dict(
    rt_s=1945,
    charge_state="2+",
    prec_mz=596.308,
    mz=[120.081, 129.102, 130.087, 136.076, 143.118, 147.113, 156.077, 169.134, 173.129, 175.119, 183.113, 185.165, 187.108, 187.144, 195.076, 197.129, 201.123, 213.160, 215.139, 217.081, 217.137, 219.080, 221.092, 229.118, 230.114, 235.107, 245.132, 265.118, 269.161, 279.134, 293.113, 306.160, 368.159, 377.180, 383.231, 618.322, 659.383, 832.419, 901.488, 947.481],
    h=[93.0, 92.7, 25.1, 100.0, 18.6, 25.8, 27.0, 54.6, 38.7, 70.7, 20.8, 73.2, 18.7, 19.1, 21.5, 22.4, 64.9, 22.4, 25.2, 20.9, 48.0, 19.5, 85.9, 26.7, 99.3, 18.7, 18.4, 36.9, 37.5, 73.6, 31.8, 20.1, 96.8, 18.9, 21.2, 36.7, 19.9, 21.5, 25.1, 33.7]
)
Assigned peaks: none
Best hit: unassigned

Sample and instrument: Sampled organism(s): Mus musculus. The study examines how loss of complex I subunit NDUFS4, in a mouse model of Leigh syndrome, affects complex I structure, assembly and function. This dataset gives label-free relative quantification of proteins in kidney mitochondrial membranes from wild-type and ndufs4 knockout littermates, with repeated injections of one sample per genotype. Experimental condition: material: kidney mitochondrial membranes; genotype: Ndufs4 knockout (-/-); health: Leigh syndrome model; time: age 4-5 weeks. Peptides were generated by digestion with trypsin. Instrument: Q Exactive HF; fragmentation: HCD.